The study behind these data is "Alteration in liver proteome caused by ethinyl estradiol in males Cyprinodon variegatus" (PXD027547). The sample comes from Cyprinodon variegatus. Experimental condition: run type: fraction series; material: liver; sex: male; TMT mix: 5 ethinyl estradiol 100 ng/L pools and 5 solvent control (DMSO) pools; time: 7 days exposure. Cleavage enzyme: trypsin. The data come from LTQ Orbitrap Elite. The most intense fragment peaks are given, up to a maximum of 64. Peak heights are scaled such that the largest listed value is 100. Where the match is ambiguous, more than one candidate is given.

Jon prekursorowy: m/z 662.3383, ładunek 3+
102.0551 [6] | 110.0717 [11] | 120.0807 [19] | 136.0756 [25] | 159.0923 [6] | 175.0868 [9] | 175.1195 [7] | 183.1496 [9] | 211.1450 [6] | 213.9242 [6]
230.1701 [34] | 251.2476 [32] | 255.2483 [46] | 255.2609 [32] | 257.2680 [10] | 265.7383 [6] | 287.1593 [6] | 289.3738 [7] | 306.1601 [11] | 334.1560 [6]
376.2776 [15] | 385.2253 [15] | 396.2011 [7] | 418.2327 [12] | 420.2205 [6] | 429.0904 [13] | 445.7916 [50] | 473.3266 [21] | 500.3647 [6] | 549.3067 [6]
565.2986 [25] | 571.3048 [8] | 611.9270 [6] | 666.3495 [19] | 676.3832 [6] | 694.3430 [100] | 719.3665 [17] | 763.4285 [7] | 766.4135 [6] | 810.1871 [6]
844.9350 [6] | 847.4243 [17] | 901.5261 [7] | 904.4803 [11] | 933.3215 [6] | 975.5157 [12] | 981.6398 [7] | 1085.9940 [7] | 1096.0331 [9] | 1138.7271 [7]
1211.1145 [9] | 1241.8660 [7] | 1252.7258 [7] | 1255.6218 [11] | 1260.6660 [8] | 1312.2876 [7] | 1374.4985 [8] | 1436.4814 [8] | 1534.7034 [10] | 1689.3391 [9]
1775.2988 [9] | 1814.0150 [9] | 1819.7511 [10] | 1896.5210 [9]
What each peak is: 175.1195 y1 +R | 420.2205 y4 +TGS | 719.3665 y7 +GLE | 847.4243 y8 +Q | 418.2327 b2 +[+229.1629]-MG | 565.2986 b3 +F | 694.3430 b4 +E | 904.4803 b6 +PL | 975.5157 b7 +A | 666.3495 a4 | 102.0551 E immonium | 120.0807 F immonium | 136.0756 Y immonium | 230.1701 intact tag
ID: [+229.1629]-MGFEPLAYQGLETGSR (secure, 99%)
Modifications: a TMT 6/10/11-plex tag on the N-terminus
Formula: C85[13C]4H138N21[15N]O27S
Bonds covered: 9 of 15
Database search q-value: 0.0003